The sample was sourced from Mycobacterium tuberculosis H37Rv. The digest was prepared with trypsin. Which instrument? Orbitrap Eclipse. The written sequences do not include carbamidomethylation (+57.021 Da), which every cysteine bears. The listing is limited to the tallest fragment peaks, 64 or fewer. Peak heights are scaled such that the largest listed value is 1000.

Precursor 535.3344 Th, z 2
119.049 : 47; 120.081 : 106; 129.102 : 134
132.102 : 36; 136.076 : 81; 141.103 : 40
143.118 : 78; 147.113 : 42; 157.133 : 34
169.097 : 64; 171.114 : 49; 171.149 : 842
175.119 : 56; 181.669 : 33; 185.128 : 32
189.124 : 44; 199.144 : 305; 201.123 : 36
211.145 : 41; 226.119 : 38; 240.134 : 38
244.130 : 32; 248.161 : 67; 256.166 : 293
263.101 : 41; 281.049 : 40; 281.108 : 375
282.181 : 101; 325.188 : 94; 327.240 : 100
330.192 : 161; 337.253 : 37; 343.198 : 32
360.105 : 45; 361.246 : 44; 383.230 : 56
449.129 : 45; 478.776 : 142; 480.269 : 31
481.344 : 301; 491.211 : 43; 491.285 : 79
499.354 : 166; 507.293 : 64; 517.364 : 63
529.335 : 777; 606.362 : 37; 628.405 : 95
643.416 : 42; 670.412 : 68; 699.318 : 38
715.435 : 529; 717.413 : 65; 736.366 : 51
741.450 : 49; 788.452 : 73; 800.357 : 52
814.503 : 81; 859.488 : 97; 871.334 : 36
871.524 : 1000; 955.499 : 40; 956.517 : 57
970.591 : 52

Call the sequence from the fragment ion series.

The precursor appears at m/z 535.3344 with charge 2+; its neutral mass is 1068.654 Da.

Take water plus a proton (19.018) as the start and read the y series from the C-terminus:
y1 147.113: +128.095 = K
y2 248.161: +101.048 = T
y3 361.246: +113.085 = L/I
y5 529.335: +168.089 = possibly A + P
y6 628.405: +99.070 = V
y7 715.435: +87.030 = S
y8 814.503: +99.068 = V
y9 871.524: +57.021 = G
y10 970.591: +99.067 = V
Last y -> MH+ (whole peptide): 99.07 = V

Series: b; read from: N-terminus; start: a proton (1.007):
b2 199.144: +198.137 = possibly V + V
b3 256.166: +57.022 = G

Sequence with mass gaps: VVGVSV[168.089]LTK. Each L may be isoleucine.

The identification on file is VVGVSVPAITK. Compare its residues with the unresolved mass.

168.089: PA, 168.090 by calculation
Peptide mass: 1068.654 Da (calculated).

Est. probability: 0.99
Fragment ions: 871.524 -> y9, 171.149 -> a2, 529.335 -> y5, 715.435 -> y7, 199.144 -> b2, 256.166 -> b3, 129.102 -> y1-H2O, 282.181 -> internal PAI, 628.405 -> y6, 814.503 -> y8, 248.161 -> y2, 169.097 -> internal PA, 383.230 -> internal VSVP, 970.591 -> y10, 361.246 -> y3, 147.113 -> y1, 141.103 -> internal PA-CO, 226.119 -> internal GVS-H2O, 157.133 -> internal AI-CO, 343.198 -> internal VGVS, 185.128 -> internal AI, 244.130 -> internal GVS